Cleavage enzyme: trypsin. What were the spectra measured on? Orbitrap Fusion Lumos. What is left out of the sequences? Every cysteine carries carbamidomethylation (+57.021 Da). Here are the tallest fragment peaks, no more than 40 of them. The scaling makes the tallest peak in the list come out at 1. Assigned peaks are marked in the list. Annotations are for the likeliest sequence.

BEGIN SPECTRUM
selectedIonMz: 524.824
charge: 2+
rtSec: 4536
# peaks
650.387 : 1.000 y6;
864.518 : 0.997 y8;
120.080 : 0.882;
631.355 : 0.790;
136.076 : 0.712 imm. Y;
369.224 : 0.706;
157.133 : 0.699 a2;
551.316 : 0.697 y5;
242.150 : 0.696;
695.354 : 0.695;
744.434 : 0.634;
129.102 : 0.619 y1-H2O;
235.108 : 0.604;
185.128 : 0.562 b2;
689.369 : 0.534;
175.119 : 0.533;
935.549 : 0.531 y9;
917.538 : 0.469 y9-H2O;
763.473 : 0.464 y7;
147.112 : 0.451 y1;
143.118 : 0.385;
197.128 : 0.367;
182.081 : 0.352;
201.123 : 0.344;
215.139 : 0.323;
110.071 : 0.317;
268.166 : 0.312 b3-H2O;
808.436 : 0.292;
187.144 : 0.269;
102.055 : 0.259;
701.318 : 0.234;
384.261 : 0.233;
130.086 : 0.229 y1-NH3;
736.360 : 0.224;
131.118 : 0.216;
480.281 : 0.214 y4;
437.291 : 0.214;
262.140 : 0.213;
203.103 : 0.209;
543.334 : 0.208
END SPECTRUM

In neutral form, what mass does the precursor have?
Applying (m/z − 1.00728) × 2 yields 1047.633 Da.

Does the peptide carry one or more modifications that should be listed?
None.

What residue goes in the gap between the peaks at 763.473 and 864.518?
The separation is 101.045, consistent with threonine (T) at residue mass 101.048.

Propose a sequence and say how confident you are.
IATLVAGYLK
Estimated confidence: very strong, 99%
Not ruled out: -

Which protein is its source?
phosphoacetylglucosamine mutase (g.23432, A0A1B6FN26, Cuerna arida), residues 306 to 315.